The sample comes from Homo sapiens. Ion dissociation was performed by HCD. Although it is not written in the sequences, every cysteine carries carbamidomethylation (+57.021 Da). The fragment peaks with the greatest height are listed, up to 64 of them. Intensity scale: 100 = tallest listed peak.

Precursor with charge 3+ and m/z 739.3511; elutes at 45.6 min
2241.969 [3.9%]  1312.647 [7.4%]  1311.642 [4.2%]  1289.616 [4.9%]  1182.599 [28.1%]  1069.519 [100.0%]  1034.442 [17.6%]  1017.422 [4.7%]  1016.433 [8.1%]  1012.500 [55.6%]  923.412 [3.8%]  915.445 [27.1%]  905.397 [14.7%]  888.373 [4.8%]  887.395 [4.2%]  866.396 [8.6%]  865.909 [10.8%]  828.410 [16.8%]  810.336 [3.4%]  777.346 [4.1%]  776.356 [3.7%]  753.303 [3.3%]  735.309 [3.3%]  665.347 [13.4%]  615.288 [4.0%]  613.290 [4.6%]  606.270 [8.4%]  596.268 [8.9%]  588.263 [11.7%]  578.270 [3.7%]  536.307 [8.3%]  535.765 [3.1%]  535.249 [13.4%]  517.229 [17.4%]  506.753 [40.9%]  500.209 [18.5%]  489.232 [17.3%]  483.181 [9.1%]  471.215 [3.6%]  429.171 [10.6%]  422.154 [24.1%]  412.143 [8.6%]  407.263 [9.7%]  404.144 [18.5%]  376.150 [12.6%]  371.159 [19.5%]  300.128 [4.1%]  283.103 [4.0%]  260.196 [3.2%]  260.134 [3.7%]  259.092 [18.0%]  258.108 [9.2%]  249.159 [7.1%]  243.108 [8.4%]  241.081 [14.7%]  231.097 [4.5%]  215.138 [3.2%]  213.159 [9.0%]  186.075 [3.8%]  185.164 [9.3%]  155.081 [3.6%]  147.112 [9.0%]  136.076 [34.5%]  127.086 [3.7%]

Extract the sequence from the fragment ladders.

The precursor has m/z 739.3511 and charge 3+, which gives a neutral mass of 2215.031 Da.

y ladder (C-terminus first), start = water + proton (19.018):
y1 147.112: +128.094 = K
y2 260.196: +113.084 = L/I
y3 407.263: +147.067 = F
y4 536.307: +129.044 = E
y5 665.347: +129.040 = E
y6 828.410: +163.063 = Y
y7 915.445: +87.035 = S
y8 1012.500: +97.055 = P
y9 1069.519: +57.019 = G
y10 1182.599: +113.080 = L/I
y11 1311.642: +129.043 = E
MH+ exceeds the last y ion by 904.40, corresponding to a gap, not read here

Starting from a proton (1.007), the b series reads from the N-terminus:
b2 259.092: +258.085 = possibly E + E
b3 422.154: +163.062 = Y
b5 606.270: +184.116 = a gap, perhaps A + L/I
b7 777.346: +171.076 = a gap, perhaps G + N
b8 905.397: +128.051 = Q
b9 1034.442: +129.045 = E

That gives [gap 258.085]Y[gap 184.116][gap 171.076]QELGPSYEEFLK; these steps do not settle the rest. L = Leu or Ile.

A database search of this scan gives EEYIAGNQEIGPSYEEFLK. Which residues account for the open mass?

The gap of 258.085 is EE, calculated 258.085.
The gap of 184.116 is IA, calculated 184.121.
The gap of 171.076 is GN, calculated 171.064.
The peptide's calculated mass is 2215.032 Da.

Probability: 99%
Interpreted peaks: 127.09 is GP-CO internal, 136.08 is immonium Y, 147.11 is y1, 155.08 is GP internal, 231.10 is a2, 241.08 is b2-H2O, 243.11 is NQ internal, 258.11 is QE internal, 259.09 is b2, 260.20 is y2, 300.13 is GNQ internal, 404.14 is b3-H2O, 407.26 is y3, 422.15 is b3, 429.17 is GNQE internal, 506.75 is y8++, 517.23 is b4-H2O, 536.31 is y4, 588.26 is b5-H2O, 606.27 is b5, 665.35 is y5, 753.30 is PSYEEF internal, 777.35 is b7, 828.41 is y6, 887.40 is b8-H2O, 888.37 is b8-NH3, 905.40 is b8, 915.45 is y7, 1012.50 is y8, 1016.43 is b9-H2O, 1017.42 is b9-NH3, 1034.44 is b9, 1069.52 is y9, 1182.60 is y10, 1311.64 is y11